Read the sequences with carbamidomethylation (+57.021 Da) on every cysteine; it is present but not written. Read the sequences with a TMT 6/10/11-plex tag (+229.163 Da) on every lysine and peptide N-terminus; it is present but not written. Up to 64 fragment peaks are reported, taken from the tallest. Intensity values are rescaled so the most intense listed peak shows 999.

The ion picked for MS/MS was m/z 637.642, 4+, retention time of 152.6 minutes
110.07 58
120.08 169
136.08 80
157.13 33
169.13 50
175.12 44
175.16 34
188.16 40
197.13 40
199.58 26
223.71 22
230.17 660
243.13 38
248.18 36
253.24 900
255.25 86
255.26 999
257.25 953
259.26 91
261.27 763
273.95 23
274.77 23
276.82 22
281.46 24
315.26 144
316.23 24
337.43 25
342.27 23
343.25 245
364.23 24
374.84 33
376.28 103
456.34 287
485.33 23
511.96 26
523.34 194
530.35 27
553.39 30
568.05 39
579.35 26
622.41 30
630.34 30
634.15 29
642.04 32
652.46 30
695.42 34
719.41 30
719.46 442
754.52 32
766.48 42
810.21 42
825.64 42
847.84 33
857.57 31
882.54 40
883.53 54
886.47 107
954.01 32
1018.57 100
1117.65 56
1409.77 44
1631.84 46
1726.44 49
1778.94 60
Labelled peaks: 376.28: y1 +K | 523.34: y2 +F | 622.41: y3 +V | 719.46: y4 +P | 343.25: b1 +L | 456.34: b2 +L | 553.39: b3 +P | 652.46: b4 +V | 1018.57: y6-NH3 | 315.26: a1 | 120.08: F immonium | 230.17: intact tag
Proposed peptide: LLPVKENFLCRPVFK
ID confidence: 99%
Elemental formula: C112[13C]12H202N25[15N]3O26S
Calculated mass: 2546.5379 Da
Cleavages seen: 8 of 14
From protein: EF-hand domain-containing protein (MGAL_10B008306, A0A8B6GEP1)
Position in protein: 67-81
Order not shown by the fragments: K5-R11

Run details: The origin of the sample is Mytilus galloprovincialis. Sample conditions: run type: fraction series; material: gills; mixed conditions: control, solvent control (acetone) and TDCPP 10 µg/L at 7 and 28 days; extract: high pH reversed-phase peptide fraction; fraction: fraction 8. Proteins were cut into peptides with trypsin. Analysis was carried out on LTQ Orbitrap Elite.